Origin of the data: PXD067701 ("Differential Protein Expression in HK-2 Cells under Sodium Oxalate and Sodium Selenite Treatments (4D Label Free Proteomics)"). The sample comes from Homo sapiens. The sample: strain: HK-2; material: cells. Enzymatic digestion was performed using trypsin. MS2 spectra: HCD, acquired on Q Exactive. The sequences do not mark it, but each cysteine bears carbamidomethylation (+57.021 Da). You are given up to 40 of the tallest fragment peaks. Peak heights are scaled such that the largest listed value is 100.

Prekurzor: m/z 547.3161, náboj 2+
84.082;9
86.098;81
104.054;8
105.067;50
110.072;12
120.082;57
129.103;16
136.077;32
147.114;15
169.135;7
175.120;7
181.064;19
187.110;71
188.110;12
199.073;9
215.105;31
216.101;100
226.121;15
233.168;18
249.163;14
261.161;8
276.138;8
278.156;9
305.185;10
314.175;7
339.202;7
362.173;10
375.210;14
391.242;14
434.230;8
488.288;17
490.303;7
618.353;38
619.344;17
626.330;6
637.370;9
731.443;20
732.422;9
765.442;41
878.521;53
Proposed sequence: SQIGAFVLMK
Probability: 0.99
PTMs: none
Monoisotopic mass: 1092.6002 Da
Share of listed intensity explained: 50%
Cleavages seen: 7 of 9
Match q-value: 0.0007
Protein's organism: Homo sapiens
Neutral mass: 1092.618 Da
Peptide ends: one end was not made by the enzyme
Identified fragments:
b2: 216.10
imm L/I: 86.10
imm F: 120.08
y8: 878.52
y7: 765.44
y1-H2O: 129.10
y1: 147.11
y3: 391.24
GAFV internal: 375.21
y5: 637.37
y2: 278.16
b2-NH3: 199.07
imm K-NH3: 84.08
imm M: 104.05
GAF internal: 276.14
y4: 490.30